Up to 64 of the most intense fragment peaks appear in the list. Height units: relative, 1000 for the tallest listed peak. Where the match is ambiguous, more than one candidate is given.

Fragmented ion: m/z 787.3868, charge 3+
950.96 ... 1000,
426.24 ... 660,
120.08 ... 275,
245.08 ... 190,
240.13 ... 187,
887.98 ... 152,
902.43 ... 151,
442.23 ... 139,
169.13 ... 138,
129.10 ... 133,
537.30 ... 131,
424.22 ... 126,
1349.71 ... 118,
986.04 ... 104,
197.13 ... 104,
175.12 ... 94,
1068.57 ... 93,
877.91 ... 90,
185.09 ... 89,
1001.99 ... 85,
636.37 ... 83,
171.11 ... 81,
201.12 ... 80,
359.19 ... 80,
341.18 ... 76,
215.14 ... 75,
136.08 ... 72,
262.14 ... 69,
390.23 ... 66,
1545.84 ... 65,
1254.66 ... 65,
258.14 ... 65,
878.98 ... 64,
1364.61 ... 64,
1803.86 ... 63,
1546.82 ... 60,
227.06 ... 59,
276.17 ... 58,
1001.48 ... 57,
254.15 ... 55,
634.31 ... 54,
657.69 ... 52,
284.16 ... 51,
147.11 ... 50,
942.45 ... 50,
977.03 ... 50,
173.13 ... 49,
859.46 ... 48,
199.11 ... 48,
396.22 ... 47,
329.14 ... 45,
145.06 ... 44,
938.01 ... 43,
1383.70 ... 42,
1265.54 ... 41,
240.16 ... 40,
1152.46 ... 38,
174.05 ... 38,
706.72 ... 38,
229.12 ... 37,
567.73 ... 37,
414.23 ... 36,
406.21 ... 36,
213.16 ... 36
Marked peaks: 147.11 [y1 +K]; 262.14 [y2 +D]; 390.23 [y3 +K]; 537.30 [y4 +F]; 636.37 [y5 +V]; 1068.57 [y8 +TW(+31.99)I]; 1254.66 [y10 +SV]; 1383.70 [y11 +E]; 1803.86 [y14 +PC(+57.02)Y]; 902.43 [y14^2]; 950.96 [y15^2 +P]; 1001.48 [y16^2 +T]; 145.06 [b2 +GS]; 258.14 [b3 +L]; 359.19 [b4 +T]; 129.10 [y1-H2O]; 942.45 [y15-NH3^2]; 240.13 [b3-H2O]; 341.18 [b4-H2O]; 442.23 [b5-H2O]; 171.11 [internal TP-CO]; 173.13 [internal SL-CO]; 197.13 [internal LT-H2O]; 199.11 [internal TP]; 201.12 [internal SL]; 213.16 [internal IV]; 215.14 [internal LT]; 276.17 [internal FK]; 120.08 [imm(F)]; 136.08 [imm(Y)]; 1001.99 [y16^2+i]
Best hit: GSLTTPPC(+57.02)YESVTW(+31.99)IVFKDK (strong)
PTMs: carbamidomethylation on C8 and dioxidation on W14
Molecular formula: C107H162N24O34S
Calculated mass: 2359.1406 Da
Explained intensity: 56%
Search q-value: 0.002
Measured neutral mass: 2359.139 Da

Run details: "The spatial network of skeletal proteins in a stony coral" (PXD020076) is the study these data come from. Sampled organism(s): Stylophora pistillata. The peptides come from proteins digested with trypsin. Instrument: Q Exactive HF.